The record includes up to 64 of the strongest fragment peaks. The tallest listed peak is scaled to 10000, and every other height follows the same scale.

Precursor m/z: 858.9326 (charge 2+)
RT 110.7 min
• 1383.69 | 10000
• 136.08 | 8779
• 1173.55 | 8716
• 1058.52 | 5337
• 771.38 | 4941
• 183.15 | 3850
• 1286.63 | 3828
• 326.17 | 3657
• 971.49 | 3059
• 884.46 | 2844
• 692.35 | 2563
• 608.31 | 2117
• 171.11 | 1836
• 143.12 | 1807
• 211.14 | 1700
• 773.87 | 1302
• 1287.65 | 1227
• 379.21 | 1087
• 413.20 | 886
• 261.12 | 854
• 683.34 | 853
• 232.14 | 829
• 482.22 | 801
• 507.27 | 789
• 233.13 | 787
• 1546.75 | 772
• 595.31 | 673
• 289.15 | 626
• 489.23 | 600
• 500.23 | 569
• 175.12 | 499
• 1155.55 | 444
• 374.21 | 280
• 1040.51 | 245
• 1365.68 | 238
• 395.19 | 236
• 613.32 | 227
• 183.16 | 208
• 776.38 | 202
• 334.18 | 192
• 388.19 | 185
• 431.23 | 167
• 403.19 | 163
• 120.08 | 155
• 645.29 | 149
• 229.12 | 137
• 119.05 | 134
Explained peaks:
175.12: y1 +R
232.14: y2 +G
379.21: y3 +F
507.27: y4 +Q
608.31: y5 +T
771.38: y6 +Y
884.46: y7 +I
971.49: y8 +S
1058.52: y9 +S
1173.55: y10 +D
1286.63: y11 +L
1383.69: y12 +P
692.35: y12^2
1546.75: y13 +Y
773.87: y13^2
171.11: b2 +AV
334.18: b3 +Y
431.23: b4 +P
1040.51: y9-H2O
1365.68: y12-H2O
683.34: y12-H2O^2
143.12: a2
183.15: internal PL-CO
211.14: internal PL
229.12: internal LD
233.13: internal YP-CO
261.12: internal YP
326.17: internal PLD
374.21: internal YPL
413.20: internal PLDS
489.23: internal YPLD
500.23: internal PLDSS
613.32: internal PLDSSI
120.08: imm F
136.08: imm Y
Candidate peptides:
1) AVYPLDSSIYTQFGR (0.99)
Mods: none
Chemical formula: C79H117N19O24
Monoisotopic mass: 1715.8519 Da
Share of listed intensity explained: 94%
Backbone bonds with an ion: 13 of 14
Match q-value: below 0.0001
From protein: Uncharacterized protein (CHLRE_02g077850v5, A0A2K3E0A7)
Organism: Chlamydomonas reinhardtii
Neutral mass: 1715.851 Da
Residues whose order the peaks leave open: A1-V2

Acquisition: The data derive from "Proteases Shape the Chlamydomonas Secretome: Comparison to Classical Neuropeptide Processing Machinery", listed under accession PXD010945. organism=Chlamydomonas reinhardtii. Recorded for this sample: material: soluble secretome of mating gametes; extract: SDS-PAGE gel slice, tryptic digest. Digestion was done with trypsin. Measured on Orbitrap Fusion.